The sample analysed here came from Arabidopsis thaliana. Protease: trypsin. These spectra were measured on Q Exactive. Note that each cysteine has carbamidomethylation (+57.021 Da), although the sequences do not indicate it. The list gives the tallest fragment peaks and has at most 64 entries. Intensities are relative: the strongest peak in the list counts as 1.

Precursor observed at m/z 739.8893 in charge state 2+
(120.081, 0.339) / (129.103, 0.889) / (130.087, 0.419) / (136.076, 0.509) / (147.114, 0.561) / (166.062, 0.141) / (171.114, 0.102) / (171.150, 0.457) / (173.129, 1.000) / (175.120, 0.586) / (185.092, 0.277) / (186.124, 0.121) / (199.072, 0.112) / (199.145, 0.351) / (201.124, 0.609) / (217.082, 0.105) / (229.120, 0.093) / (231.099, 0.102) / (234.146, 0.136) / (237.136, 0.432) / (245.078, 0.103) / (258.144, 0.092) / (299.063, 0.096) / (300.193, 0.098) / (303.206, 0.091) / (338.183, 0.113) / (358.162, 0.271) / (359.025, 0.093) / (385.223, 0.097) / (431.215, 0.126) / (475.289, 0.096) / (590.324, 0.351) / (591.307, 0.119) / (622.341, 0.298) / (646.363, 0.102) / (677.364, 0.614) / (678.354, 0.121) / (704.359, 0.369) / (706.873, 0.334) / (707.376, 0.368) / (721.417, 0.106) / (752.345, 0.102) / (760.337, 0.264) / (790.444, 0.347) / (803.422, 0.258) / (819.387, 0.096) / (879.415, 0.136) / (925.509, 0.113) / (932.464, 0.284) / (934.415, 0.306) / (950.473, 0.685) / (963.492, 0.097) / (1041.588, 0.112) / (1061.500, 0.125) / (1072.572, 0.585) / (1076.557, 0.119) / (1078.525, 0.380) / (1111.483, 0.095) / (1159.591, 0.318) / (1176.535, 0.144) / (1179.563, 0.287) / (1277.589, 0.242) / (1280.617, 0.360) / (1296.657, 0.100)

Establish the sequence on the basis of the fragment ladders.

The 2+ precursor at m/z 739.8893 corresponds to a neutral mass of 1477.764 Da.

Stepping through the y ions from the C-terminus, beginning from water plus a proton (19.018):
y1 175.120: +156.102 = R
y 590.324: +415.204 = unidentified residues
y 677.364: +87.040 = S
y 790.444: +113.080 = L/I
y 950.473: +160.029 = C(+57.02)
y 1078.525: +128.052 = Q
y 1179.563: +101.038 = T
y 1280.617: +101.054 = T
From: last y ion; to: whole peptide (MH+); difference: 198.15 = a gap consistent with V + V

b ladder, starting at 1.007 for a proton, read from the N-terminus:
b2 199.145: +198.138 = a gap consistent with V + V
b3 300.193: +101.048 = T

From these steps alone: [198.138 Da]TTQCLS[415.204 Da]R. Read L as L or I.

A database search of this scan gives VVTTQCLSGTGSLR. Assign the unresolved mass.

Gap 198.138 -> VV (198.137)
Gap 415.204 -> GTGSL (415.207)
The peptide's calculated mass is 1477.756 Da.

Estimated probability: 0.98
Peak labels: 171.15 (a2), 175.12 (y1), 199.15 (b2), 258.14 (internal LSG), 300.19 (b3), 590.32 (y6), 677.36 (y7), 790.44 (y8), 932.46 (y9-H2O), 950.47 (y9), 1061.50 (y10-NH3), 1078.53 (y10), 1179.56 (y11), 1280.62 (y12)